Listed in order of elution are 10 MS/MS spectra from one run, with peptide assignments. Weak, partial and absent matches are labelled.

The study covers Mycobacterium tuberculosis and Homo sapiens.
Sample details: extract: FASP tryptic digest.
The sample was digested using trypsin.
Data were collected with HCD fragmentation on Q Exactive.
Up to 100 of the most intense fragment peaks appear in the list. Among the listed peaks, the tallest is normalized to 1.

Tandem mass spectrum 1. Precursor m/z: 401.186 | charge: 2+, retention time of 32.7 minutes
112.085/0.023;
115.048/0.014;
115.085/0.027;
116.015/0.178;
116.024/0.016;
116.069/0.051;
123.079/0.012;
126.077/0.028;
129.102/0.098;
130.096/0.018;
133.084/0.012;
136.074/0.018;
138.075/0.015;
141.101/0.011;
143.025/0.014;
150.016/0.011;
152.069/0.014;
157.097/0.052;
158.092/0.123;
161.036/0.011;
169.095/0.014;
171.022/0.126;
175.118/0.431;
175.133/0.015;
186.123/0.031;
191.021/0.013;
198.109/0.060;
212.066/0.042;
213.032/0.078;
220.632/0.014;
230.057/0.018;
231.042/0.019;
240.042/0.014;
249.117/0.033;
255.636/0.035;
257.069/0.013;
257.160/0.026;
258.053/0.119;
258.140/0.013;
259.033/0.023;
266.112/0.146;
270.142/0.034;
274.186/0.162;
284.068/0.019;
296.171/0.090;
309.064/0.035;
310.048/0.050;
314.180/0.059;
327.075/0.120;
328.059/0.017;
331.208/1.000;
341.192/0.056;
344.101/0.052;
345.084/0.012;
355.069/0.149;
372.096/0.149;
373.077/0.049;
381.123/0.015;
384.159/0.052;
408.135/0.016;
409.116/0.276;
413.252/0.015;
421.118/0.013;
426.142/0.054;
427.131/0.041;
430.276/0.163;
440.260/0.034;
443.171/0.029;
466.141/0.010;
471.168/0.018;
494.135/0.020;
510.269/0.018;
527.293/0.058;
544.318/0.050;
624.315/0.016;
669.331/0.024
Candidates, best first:
1. C[+57.0215]N[-17.0265]NVGVR, probability 0.60
2. C[+57.0215]NN[-17.0265]VGVR, probability 0.15
3. other, probability 0.25
These differ only in where the modification sits.
Precursor neutral mass: 800.357 Da
Explained peaks for the leading candidate: 331.208 y3+ | 175.118 y1+ | 430.276 y4+ | 274.186 y2+ | 355.069 b3-NH3+ | 372.096 b3+ | 158.092 y1-NH3+ | 258.053 b2+ | 129.102 internal VG-CO | 314.180 y3-NH3+ | 527.293 y5-NH3+ | 344.101 a3+ | 157.097 internal VG | 544.318 y5+ | 212.066 internal N[-17.0265]N | 443.171 a4+ | 257.160 y2-NH3+ | 112.085 immonium R-NH3 | 230.057 a2+ | 471.168 b4+ | 413.252 y4-NH3+ | 240.042 b2-H2O+

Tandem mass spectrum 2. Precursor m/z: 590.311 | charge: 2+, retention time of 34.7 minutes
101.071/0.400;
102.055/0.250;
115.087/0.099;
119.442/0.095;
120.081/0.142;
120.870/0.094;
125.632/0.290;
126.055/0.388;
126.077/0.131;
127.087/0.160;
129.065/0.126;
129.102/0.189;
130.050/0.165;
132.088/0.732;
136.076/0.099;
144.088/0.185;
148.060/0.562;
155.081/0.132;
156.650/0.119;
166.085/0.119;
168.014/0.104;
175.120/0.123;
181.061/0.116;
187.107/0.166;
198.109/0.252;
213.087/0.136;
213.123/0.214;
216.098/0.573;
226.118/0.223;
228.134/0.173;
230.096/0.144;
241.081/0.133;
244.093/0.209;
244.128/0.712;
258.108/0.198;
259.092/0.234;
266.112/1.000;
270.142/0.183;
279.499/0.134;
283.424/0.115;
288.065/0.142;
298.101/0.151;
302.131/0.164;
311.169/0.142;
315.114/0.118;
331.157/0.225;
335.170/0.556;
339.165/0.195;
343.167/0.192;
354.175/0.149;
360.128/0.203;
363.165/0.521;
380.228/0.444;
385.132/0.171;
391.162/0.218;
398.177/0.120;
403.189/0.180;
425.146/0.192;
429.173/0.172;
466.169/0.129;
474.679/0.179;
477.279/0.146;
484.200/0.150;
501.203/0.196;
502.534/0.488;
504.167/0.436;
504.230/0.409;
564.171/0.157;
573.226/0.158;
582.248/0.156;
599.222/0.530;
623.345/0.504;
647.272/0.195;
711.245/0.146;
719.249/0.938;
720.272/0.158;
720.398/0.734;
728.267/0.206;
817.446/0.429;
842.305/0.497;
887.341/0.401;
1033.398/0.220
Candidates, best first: no reliable match
Precursor neutral mass: 1178.607 Da

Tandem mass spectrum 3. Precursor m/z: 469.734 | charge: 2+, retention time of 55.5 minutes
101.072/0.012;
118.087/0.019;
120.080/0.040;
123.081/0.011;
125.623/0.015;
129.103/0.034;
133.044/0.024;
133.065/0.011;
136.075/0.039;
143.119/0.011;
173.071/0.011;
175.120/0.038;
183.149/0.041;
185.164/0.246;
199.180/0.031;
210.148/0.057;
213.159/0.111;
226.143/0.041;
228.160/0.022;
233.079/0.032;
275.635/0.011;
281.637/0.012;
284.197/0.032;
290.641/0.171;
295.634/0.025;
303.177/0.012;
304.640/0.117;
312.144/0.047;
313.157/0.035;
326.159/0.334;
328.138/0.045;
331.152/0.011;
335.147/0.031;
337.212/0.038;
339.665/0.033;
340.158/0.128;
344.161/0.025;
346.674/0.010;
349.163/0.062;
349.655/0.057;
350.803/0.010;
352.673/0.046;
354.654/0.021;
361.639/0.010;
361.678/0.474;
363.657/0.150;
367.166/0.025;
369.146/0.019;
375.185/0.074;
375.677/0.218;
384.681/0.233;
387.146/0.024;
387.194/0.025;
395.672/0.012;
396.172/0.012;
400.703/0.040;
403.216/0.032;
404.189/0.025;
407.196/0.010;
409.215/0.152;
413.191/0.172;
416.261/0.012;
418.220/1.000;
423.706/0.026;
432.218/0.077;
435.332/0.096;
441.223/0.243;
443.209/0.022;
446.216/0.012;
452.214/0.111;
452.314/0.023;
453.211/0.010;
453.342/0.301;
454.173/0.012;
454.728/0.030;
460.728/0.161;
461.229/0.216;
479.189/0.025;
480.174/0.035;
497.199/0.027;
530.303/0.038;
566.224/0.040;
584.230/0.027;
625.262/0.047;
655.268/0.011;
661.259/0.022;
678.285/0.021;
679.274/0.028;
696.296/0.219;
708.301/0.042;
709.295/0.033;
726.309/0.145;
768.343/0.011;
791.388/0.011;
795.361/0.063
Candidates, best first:
1. IGLAEEIR, carrying a calcium ion in place of two protons (+37.947 Da) at an undetermined site, probability 0.90
Protein's organism: Homo sapiens | Precursor neutral mass: 937.453 Da
Explained peaks: 384.681 y6++ | 375.677 y6-H2O++ | 461.229 prec-NH3++ | 413.191 y7++ | 460.728 prec-H2O++ | 328.138 y5++ | 566.224 y4-H2O+ | 175.120 y1+ | 284.197 b3+ | 584.230 y4+ | 404.189 y7-H2O++ | 655.268 y5+ | 768.343 y6+ | 143.119 a2+

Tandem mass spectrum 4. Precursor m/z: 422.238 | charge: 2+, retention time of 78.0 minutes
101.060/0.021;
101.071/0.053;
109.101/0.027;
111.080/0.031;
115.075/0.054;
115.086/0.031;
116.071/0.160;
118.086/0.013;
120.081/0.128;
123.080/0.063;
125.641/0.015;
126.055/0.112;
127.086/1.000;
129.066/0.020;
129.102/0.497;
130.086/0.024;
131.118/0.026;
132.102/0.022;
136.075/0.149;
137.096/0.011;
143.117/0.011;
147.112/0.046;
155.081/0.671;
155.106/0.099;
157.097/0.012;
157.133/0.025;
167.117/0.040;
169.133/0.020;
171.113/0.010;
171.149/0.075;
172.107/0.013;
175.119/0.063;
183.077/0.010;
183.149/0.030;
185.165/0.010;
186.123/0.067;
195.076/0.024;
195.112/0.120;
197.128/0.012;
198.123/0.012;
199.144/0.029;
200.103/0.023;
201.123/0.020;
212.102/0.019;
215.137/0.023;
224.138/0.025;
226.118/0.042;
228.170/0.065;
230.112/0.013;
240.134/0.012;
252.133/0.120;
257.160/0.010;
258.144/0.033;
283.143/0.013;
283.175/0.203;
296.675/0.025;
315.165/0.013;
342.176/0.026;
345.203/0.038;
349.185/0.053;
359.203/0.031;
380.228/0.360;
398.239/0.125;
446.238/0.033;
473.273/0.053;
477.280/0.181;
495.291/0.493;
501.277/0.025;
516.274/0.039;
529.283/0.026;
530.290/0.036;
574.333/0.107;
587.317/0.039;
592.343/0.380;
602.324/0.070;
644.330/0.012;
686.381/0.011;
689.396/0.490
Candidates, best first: none found
Precursor neutral mass: 842.461 Da

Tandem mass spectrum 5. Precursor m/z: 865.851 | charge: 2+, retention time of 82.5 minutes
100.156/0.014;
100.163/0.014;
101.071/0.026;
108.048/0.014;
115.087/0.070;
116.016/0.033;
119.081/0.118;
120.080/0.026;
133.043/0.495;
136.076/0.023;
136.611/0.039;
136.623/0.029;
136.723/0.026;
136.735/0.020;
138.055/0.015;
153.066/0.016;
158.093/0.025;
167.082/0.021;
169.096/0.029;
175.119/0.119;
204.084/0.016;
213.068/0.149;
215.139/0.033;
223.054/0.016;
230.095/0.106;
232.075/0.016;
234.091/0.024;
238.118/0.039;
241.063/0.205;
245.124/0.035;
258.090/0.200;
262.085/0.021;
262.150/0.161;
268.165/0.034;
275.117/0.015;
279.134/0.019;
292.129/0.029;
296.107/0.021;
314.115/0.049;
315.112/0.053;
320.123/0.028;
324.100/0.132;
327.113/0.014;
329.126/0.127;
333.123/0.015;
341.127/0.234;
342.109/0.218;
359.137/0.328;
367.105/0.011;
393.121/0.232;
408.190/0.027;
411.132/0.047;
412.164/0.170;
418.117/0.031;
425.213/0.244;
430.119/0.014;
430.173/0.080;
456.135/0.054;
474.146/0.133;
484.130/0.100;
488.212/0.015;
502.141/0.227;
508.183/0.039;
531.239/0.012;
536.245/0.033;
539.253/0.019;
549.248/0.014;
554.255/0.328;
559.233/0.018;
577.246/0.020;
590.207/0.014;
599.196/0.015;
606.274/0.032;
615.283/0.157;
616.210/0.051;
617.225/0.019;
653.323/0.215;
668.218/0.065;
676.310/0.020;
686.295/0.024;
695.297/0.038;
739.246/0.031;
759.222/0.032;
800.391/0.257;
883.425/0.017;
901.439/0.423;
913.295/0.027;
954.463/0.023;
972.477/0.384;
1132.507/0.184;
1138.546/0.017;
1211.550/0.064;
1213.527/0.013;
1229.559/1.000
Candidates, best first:
1. C[+39.9949]PTC[+57.0215]PC[+57.0215]ATFVEYSR, probability 0.75
2. other, probability 0.25
Precursor neutral mass: 1729.687 Da
Explained peaks: 1229.559 y10+ | 133.043 immonium C(cam) | 901.439 y7+ | 972.477 y8+ | 359.137 internal PTC[+57.0215] | 554.255 y4+ | 800.391 y6+ | 425.213 y3+ | 341.127 internal PTC[+57.0215]-H2O | 502.141 b4+ | 342.109 b3+ | 653.323 y5+ | 241.063 b2+ | 258.090 internal C[+57.0215]P | 1132.507 y9+ | 262.150 y2+ | 615.283 y10++ | 213.068 a2+ | 474.146 a4+ | 324.100 b3-H2O+ | 329.126 internal PC[+57.0215]A | 175.119 y1+ | 230.095 internal C[+57.0215]P-CO | 484.130 b4-H2O+ | 430.173 internal PC[+57.0215]AT | 1211.550 y10-H2O+ | 315.112 internal C[+57.0215]AT-H2O | 314.115 a3+ | 695.297 y11++ | 245.124 y2-NH3+ | 536.245 y4-H2O+ | 116.016 a1+ | 759.222 b6+ | 606.274 y10-H2O++ | 418.117 internal C[+57.0215]PC[+57.0215] | 913.295 b8-H2O+ | 408.190 y3-NH3+ | 120.080 immonium F | 158.093 y1-NH3+ | 234.091 internal TC[+57.0215]-CO | 686.295 y11-H2O++ | 136.076 immonium Y | 954.463 y8-H2O+ | 262.085 internal TC[+57.0215] | 676.310 internal PC[+57.0215]ATFV | 577.246 internal PC[+57.0215]ATF | 883.425 y7-H2O+ | 232.075 internal C[+57.0215]A | 223.054 b2-H2O+ | 599.196 b5+ | 333.123 internal C[+57.0215]AT

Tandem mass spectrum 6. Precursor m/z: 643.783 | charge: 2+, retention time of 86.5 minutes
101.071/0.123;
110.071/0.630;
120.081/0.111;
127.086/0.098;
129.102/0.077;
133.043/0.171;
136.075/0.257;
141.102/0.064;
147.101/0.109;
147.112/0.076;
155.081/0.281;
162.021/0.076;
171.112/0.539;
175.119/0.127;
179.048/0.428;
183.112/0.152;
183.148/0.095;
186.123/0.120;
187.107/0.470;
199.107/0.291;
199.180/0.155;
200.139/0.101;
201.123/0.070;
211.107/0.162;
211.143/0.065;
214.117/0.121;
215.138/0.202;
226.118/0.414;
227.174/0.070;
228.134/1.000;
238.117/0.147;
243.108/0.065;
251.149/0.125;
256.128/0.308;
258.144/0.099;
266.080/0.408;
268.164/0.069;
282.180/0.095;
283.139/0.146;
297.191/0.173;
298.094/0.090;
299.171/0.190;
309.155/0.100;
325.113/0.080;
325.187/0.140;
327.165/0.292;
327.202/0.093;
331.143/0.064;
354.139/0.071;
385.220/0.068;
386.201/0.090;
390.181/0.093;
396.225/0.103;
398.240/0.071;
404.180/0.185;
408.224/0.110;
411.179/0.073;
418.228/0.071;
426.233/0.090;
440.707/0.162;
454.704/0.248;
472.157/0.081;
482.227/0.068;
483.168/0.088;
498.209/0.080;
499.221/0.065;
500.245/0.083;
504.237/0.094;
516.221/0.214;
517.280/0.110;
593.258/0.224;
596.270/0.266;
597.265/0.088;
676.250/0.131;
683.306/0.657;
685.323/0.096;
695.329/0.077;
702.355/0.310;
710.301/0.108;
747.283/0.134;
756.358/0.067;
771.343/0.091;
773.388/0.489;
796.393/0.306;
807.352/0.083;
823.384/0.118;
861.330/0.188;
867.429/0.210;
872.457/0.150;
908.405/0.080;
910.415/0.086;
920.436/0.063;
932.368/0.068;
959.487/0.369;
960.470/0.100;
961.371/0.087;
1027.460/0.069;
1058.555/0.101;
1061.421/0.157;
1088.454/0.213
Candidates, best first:
1. TPGAVNAC[+57.0215]HLSC[+57.0215], probability 0.99
Matched intensity: 42% | Bond coverage: 11 of 11 | Protein's organism: Homo sapiens | Precursor neutral mass: 1285.551 Da
Explained peaks: 228.134 a3+ | 110.071 immonium H | 171.112 a2+ | 179.048 y1+ | 226.118 internal PGA | 266.080 y2+ | 256.128 b3+ | 327.165 b4+ | 199.107 b2+ | 454.704 b9++ | 593.258 y11++ | 516.221 y4+ | 1088.454 y10+ | 299.171 a4+ | 861.330 y7+ | 133.043 immonium C(cam) | 238.117 b3-H2O+ | 325.187 internal PGAV | 747.283 y6+ | 676.250 y5+ | 408.224 b5-H2O+ | 309.155 b4-H2O+ | 771.343 b8+ | 426.233 b5+ | 498.209 y4-H2O+ | 908.405 b9+ | 411.179 internal C[+57.0215]HL | 398.240 a5+

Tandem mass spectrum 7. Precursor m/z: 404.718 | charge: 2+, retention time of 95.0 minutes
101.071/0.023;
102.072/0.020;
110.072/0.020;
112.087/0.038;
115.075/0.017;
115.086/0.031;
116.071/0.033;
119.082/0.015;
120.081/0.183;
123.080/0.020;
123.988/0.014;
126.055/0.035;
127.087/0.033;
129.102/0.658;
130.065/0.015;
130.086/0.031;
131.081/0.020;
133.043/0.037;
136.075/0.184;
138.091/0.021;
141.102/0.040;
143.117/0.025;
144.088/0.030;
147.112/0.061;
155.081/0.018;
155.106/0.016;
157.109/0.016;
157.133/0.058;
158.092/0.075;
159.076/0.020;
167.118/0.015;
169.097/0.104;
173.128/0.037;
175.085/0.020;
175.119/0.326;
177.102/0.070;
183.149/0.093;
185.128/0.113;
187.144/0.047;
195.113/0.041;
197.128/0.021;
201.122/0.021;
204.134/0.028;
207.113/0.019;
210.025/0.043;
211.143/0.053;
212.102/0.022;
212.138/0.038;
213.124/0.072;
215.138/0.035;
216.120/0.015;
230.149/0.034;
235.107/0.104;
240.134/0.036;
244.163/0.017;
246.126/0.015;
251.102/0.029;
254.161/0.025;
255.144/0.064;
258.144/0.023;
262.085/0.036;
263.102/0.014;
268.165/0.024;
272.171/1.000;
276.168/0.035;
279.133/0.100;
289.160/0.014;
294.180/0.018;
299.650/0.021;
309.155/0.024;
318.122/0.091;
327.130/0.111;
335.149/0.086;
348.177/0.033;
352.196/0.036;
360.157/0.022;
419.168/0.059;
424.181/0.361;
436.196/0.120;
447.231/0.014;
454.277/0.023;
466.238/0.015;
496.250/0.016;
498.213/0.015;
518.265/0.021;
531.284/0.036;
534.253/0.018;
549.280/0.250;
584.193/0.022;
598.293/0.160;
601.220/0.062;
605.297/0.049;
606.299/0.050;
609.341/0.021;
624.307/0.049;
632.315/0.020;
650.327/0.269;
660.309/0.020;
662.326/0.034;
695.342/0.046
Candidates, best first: no confident match
Precursor neutral mass: 807.421 Da

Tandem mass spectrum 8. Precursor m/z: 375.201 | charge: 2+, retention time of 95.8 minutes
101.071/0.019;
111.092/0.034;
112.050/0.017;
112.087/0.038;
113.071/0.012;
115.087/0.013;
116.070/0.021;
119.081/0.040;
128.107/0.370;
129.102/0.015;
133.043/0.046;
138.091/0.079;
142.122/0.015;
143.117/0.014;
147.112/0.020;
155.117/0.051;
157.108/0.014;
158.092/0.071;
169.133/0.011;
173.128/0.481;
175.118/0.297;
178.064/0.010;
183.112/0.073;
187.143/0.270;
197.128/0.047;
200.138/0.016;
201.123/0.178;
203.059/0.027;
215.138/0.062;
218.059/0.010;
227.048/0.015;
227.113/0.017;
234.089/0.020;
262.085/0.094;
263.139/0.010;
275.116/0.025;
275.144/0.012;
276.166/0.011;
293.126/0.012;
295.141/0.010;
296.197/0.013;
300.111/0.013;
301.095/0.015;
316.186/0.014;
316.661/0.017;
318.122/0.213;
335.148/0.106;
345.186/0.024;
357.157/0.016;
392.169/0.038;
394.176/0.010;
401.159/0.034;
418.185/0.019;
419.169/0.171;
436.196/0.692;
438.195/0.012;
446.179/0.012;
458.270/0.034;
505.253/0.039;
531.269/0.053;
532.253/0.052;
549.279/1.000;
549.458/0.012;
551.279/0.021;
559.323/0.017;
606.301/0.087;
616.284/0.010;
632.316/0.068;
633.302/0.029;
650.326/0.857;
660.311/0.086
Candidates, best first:
1. VTAMATR, probability 0.85
2. other, probability 0.15
Matched intensity: 51% | Bond coverage: 4 of 6 | Protein's organism: Homo sapiens | Precursor neutral mass: 748.387 Da
Explained peaks: 549.279 y5+ | 650.326 y6+ | 173.128 a2+ | 175.118 y1+ | 201.123 b2+ | 183.112 b2-H2O+ | 158.092 y1-NH3+ | 632.316 y6-H2O+ | 531.269 y5-H2O+ | 532.253 y5-NH3+ | 112.087 immonium R-NH3 | 633.302 y6-NH3+ | 316.661 y6-H2O++ | 157.108 y1-H2O+ | 275.144 y5++ | 276.166 y2+

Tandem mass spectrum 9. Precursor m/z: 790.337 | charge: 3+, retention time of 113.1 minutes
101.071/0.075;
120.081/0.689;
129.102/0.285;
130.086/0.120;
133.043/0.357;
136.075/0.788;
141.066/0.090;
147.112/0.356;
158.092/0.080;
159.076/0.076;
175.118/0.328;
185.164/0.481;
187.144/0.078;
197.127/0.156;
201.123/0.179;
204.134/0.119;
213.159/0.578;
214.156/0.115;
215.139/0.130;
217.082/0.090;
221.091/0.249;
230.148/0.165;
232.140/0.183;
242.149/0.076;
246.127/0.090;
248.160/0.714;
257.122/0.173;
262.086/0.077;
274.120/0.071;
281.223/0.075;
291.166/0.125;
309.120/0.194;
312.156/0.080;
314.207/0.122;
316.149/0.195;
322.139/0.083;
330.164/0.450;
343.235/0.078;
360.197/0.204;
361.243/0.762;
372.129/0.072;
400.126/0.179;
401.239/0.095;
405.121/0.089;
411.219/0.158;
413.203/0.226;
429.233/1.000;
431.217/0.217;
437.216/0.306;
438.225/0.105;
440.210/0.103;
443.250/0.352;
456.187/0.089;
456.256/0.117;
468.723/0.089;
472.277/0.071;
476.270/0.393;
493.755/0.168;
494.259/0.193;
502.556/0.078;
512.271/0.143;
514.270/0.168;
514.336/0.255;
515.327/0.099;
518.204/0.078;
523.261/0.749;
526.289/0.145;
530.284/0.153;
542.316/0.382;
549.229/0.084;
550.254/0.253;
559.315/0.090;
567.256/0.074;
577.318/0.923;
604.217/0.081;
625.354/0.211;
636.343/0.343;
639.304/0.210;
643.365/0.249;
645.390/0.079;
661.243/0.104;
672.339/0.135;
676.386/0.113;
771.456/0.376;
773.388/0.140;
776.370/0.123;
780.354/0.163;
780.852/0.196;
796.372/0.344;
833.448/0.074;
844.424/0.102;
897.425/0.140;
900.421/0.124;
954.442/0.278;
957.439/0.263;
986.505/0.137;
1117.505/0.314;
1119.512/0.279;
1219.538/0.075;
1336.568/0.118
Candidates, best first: not identified
Precursor neutral mass: 2367.989 Da

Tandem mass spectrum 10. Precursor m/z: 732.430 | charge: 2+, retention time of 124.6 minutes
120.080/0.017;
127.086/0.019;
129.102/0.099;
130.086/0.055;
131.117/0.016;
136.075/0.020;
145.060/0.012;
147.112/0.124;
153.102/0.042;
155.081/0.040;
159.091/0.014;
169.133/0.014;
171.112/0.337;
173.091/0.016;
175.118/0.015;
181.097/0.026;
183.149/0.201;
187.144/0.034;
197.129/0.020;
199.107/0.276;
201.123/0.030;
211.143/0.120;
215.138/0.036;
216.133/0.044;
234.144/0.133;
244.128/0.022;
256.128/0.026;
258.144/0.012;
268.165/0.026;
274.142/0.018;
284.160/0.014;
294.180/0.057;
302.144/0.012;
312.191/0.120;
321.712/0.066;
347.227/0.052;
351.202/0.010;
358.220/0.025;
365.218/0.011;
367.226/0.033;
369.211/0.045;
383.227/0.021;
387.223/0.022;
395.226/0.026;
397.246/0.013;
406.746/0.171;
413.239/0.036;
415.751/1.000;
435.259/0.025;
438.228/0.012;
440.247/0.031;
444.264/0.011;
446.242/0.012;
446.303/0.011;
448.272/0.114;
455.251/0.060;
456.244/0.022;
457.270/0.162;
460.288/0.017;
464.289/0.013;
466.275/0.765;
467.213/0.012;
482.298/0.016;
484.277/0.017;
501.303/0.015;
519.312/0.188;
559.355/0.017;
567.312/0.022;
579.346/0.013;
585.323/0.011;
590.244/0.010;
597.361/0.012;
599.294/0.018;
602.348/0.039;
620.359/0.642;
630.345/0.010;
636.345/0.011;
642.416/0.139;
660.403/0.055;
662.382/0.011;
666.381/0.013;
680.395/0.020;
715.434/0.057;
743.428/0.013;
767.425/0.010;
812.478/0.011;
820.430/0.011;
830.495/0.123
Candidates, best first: not identified
Precursor neutral mass: 1462.845 Da